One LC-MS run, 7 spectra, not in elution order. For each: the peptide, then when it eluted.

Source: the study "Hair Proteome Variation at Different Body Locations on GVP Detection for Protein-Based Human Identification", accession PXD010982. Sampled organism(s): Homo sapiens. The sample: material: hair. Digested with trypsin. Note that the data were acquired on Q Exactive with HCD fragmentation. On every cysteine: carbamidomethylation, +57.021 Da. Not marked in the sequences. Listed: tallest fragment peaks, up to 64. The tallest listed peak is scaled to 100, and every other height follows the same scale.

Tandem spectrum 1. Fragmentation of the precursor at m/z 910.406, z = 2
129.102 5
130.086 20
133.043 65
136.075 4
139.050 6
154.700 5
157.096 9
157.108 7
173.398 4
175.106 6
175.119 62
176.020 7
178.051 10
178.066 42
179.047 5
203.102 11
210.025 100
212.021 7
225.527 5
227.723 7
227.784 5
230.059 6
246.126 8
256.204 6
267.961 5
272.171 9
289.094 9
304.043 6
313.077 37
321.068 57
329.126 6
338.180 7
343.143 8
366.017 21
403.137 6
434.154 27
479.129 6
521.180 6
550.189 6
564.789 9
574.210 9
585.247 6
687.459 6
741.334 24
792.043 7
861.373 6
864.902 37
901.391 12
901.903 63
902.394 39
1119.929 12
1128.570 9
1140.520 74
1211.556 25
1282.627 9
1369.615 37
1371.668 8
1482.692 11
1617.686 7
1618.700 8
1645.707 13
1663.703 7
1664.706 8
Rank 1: CCISAAPYRGVSCYR, 0.99
Annotated peaks: 129.102 = internal GV-CO; 133.043 = a1; 136.075 = Y immonium; 157.096 = internal GV; 157.108 = y1-H2O; 175.119 = y1; 321.068 = b2; 338.180 = y2; 434.154 = b3; 521.180 = b4; 574.210 = b5-H2O; 585.247 = y4; 741.334 = y6; 901.391 = prec-H2O^2; 901.903 = prec-NH3^2; 1140.520 = y9-NH3; 1211.556 = y10-NH3; 1369.615 = y12-NH3; 1482.692 = y13-NH3; 1645.707 = b14
Eluted at 55.1 min

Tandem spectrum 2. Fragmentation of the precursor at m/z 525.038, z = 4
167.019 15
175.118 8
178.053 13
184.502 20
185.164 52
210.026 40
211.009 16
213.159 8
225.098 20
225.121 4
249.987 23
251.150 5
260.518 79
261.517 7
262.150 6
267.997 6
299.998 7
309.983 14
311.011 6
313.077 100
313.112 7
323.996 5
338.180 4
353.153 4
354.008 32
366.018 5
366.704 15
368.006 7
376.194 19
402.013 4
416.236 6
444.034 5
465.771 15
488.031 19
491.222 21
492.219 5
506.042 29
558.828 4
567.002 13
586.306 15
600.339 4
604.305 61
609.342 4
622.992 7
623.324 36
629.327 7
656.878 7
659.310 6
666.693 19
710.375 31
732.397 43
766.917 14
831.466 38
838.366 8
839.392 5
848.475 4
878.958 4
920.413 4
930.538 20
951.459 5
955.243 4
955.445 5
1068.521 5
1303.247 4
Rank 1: VLQSHISDTSVVVKLDNSR, 0.99
Annotated peaks: 175.118 = y1; 185.164 = a2; 213.159 = b2; 225.098 = internal SH; 251.150 = internal HI; 262.150 = y2; 338.180 = internal SHI; 353.153 = internal QSH; 366.704 = y6^2; 376.194 = y3; 416.236 = y7^2; 465.771 = y8^2; 491.222 = y4; 558.828 = y10^2; 586.306 = y16^3; 600.339 = y11-H2O^2; 604.305 = y5; 609.342 = y11^2; 666.693 = y18^3; 710.375 = y13^2; 732.397 = y6; 766.917 = y14^2; 831.466 = y7; 878.958 = y16^2; 930.538 = y8; 1068.521 = b10
Eluted at 71.2 min

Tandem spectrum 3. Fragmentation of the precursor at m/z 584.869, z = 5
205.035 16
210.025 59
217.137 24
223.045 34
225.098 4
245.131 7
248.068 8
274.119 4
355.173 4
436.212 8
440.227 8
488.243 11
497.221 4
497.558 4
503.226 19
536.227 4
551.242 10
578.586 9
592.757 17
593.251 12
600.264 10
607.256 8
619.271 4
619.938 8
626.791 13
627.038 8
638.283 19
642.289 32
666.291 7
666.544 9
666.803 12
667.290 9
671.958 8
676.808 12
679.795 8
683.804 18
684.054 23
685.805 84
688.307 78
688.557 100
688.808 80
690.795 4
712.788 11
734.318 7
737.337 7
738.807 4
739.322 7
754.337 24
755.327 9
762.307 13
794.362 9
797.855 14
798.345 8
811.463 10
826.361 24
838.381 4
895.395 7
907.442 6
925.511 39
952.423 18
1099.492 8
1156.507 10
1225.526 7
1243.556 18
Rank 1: GISCYRGLTGGFGSHSVCGGFRAGSCGR, 0.99
Annotated peaks: 503.226 = y14^3; 536.227 = y5; 551.242 = y16^3; 592.757 = y11^2; 600.264 = y17^3; 607.256 = y6; 619.271 = y18^3; 626.791 = b12-NH3^2; 638.283 = y19^3; 642.289 = y12^2; 671.958 = y20^3; 676.808 = y13-H2O^2; 685.805 = y13^2; 737.337 = b6; 754.337 = y14^2; 794.362 = b7; 797.855 = y15^2; 826.361 = y16^2; 907.442 = b8; 1243.556 = y24-NH3^2
Eluted at 74.2 min

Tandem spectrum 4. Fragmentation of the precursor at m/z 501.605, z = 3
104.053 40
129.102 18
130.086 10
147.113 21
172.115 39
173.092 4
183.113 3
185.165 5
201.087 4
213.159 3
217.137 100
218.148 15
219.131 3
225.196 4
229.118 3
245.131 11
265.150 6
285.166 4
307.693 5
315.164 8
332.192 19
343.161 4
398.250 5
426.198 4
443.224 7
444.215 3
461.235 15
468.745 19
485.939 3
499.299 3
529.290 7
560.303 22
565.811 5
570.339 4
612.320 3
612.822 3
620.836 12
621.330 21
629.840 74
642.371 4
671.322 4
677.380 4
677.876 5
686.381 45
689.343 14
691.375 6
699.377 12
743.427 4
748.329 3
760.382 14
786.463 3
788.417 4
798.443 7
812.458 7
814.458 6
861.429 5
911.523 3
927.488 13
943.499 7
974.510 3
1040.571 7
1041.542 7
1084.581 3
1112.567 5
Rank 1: MIQRLTAEVENAK, 0.99
Annotated peaks: 104.053 = M immonium; 129.102 = y1-H2O; 130.086 = y1-NH3; 147.113 = y1; 173.092 = internal TA; 201.087 = internal AE; 217.137 = a2; 218.148 = y2; 229.118 = internal EV; 245.131 = b2; 265.150 = b4^2; 285.166 = internal QR; 315.164 = y3-NH3; 332.192 = y3; 343.161 = internal VEN; 398.250 = internal IQR; 443.224 = y4-H2O; 461.235 = y4; 499.299 = internal QRLT; 529.290 = b4; 560.303 = y5; 565.811 = y10^2; 620.836 = y11-H2O^2; 621.330 = y11-NH3^2; 629.840 = y11^2; 642.371 = b5; 677.380 = y12-H2O^2; 677.876 = y12-H2O^2+i; 686.381 = y12^2; 689.343 = y6; 743.427 = b6; 760.382 = y7; 786.463 = a7; 814.458 = b7; 861.429 = y8; 943.499 = b8; 974.510 = y9
Eluted at 51.6 min

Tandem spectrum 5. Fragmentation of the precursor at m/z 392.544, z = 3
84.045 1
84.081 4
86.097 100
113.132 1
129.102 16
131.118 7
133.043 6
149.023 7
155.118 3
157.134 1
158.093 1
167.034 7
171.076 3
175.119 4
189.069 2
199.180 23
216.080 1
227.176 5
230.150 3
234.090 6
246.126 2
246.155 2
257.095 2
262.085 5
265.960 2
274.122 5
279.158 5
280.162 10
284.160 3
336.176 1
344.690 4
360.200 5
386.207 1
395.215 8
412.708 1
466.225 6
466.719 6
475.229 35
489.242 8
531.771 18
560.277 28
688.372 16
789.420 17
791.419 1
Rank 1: ILCTKAENAR, 0.99
Annotated peaks: 84.045 = E-H2O immonium; 84.081 = K-NH3 immonium; 86.097 = L/I immonium; 133.043 = C(cam) immonium; 158.093 = y1-NH3; 175.119 = y1; 199.180 = a2; 227.176 = b2; 230.150 = internal TK; 234.090 = internal CT-CO; 246.126 = internal LC-CO; 246.155 = y2; 262.085 = internal CT; 274.122 = internal LC; 336.176 = y6-NH3^2; 344.690 = y6^2; 360.200 = y3; 386.207 = y7-H2O^2; 395.215 = y7^2; 466.225 = y8-H2O^2; 466.719 = y8-NH3^2; 475.229 = y8^2; 489.242 = y4; 531.771 = y9^2; 560.277 = y5; 688.372 = y6; 789.420 = y7
Eluted at 9.1 min

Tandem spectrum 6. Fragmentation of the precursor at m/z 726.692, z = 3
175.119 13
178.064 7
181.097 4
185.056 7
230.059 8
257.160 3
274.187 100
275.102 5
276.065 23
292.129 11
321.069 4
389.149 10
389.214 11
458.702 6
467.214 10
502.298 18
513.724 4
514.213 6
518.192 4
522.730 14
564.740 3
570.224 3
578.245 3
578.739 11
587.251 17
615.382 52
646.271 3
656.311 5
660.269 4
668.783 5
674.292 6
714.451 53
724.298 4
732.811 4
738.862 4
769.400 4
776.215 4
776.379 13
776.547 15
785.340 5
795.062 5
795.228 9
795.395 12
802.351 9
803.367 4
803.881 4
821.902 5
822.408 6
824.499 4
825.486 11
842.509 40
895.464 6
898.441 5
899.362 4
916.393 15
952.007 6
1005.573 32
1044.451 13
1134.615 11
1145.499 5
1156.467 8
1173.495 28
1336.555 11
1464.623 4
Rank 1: CDLERQNQEYQVLLDVR, 0.99
Annotated peaks: 175.119 = y1; 257.160 = y2-NH3; 274.187 = y2; 276.065 = b2; 292.129 = internal YQ; 389.149 = b3; 389.214 = y3; 458.702 = b7^2; 502.298 = y4; 513.724 = b8-H2O^2; 514.213 = b8-NH3^2; 518.192 = b4; 522.730 = b8^2; 578.245 = b9-H2O^2; 578.739 = b9-NH3^2; 587.251 = b9^2; 615.382 = y5; 660.269 = b10-NH3^2; 668.783 = b10^2; 674.292 = b5; 714.451 = y6; 724.298 = b11-NH3^2; 732.811 = b11^2; 802.351 = b6; 824.499 = y7-H2O; 825.486 = y7-NH3; 842.509 = y7; 895.464 = y14^2; 899.362 = b7-NH3; 916.393 = b7; 952.007 = y15^2; 1005.573 = y8; 1044.451 = b8; 1134.615 = y9; 1145.499 = a9; 1156.467 = b9-NH3; 1173.495 = b9; 1336.555 = b10; 1464.623 = b11
Eluted at 85.4 min

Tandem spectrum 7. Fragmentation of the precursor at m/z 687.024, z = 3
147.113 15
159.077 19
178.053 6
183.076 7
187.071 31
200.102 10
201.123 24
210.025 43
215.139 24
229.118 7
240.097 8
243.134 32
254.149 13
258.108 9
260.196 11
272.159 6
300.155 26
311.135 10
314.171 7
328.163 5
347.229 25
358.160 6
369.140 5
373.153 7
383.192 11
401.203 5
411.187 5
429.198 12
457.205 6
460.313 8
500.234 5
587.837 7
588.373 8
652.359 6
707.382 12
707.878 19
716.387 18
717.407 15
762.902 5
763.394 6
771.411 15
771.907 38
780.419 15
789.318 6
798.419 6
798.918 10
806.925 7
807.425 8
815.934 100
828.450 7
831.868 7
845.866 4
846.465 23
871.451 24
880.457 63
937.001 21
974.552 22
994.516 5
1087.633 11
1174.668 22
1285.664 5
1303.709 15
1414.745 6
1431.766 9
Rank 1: ADLEAQQESLKEEQLSLK, 0.99
Annotated peaks: 147.113 = y1; 159.077 = a2; 187.071 = b2; 200.102 = internal AQ; 201.123 = internal SL; 215.139 = internal LE-CO; 229.118 = internal DL; 240.097 = internal QE-H2O; 243.134 = internal LE; 258.108 = internal QE; 260.196 = y2; 272.159 = a3; 300.155 = b3; 314.171 = internal LEA; 328.163 = internal AQQ; 347.229 = y3; 358.160 = internal DLE; 401.203 = a4; 411.187 = b4-H2O; 429.198 = b4; 457.205 = internal EAQQ; 460.313 = y4; 500.234 = b5; 587.837 = y10^2; 588.373 = y5; 652.359 = y11^2; 707.382 = y12-H2O^2; 707.878 = y12-NH3^2; 716.387 = y12^2; 717.407 = y6; 771.411 = y13-H2O^2; 771.907 = y13-NH3^2; 780.419 = y13^2; 806.925 = y14-H2O^2; 807.425 = y14-NH3^2; 815.934 = y14^2; 828.450 = y7-H2O; 871.451 = y15-H2O^2; 880.457 = y15^2; 937.001 = y16^2; 974.552 = y8; 994.516 = y17^2; 1087.633 = y9; 1174.668 = y10; 1303.709 = y11; 1414.745 = y12-NH3; 1431.766 = y12
Eluted at 79.7 min